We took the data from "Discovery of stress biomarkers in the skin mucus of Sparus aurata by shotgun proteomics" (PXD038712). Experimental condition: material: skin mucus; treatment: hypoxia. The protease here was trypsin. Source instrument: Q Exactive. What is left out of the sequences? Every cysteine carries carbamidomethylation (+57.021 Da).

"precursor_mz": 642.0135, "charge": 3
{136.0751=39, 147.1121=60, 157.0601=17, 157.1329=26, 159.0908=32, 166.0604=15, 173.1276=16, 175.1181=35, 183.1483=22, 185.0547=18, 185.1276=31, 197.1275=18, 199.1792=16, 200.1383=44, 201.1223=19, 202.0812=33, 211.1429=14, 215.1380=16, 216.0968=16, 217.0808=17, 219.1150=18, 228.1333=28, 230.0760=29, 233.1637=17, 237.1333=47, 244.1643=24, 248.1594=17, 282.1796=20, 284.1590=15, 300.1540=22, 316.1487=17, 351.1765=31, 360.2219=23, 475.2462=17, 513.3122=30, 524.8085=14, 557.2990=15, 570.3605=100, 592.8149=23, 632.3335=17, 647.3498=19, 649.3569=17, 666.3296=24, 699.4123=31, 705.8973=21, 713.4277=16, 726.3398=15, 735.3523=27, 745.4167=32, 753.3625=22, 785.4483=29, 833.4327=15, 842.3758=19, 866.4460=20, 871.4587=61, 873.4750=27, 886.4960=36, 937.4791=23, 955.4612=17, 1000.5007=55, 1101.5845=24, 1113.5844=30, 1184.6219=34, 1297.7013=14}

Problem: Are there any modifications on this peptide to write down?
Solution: No reportable modification.

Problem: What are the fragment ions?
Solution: 147.1121: y1; 200.1383: y2-H2O; 201.1223: y2-NH3; 237.1333: b2; 282.1796: internal PIA; 351.1765: b3; 360.2219: y4; 475.2462: b9-H2O++; 570.3605: y6; 666.3296: b6; 735.3523: b7-H2O; 753.3625: b7; 785.4483: y8; 866.4460: b8; 886.4960: y9

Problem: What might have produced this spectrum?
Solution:
1) VHNPFASLTATSQPIAAAK: almost certain, 99%

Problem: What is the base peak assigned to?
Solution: The signal at m/z 570.3605 corresponds to y6, namely the last 6 residues (PIAAAK), charge 1+.

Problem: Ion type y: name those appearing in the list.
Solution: y1, y4, y6, y8 and y9.